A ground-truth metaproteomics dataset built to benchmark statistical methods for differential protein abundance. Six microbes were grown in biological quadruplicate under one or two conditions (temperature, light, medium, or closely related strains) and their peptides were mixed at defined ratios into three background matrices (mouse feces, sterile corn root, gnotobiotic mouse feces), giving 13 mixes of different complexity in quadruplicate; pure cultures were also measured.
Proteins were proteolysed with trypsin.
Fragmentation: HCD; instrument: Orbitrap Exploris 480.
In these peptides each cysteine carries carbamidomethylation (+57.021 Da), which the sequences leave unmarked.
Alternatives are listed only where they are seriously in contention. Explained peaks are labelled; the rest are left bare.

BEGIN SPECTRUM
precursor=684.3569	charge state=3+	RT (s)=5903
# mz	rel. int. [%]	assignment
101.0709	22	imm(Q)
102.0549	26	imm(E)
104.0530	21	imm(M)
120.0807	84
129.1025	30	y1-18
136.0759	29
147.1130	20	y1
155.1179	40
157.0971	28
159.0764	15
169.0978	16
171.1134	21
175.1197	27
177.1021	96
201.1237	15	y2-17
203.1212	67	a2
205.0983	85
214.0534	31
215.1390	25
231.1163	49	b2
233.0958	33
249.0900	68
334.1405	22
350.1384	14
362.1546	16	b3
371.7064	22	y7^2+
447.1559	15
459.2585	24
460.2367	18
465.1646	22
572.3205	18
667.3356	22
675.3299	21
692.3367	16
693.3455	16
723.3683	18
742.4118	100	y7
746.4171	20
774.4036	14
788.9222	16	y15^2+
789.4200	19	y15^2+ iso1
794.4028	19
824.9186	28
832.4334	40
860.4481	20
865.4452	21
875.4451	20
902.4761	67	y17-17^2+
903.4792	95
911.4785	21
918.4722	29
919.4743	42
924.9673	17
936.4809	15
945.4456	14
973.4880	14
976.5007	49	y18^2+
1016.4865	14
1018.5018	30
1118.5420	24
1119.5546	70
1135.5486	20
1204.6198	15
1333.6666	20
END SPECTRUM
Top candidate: VMMLPEHALSSIPADQLAK, fair, 80% / VAVSTNGTVDAVAAATYPASGK isolated at M+1, speculative, 5%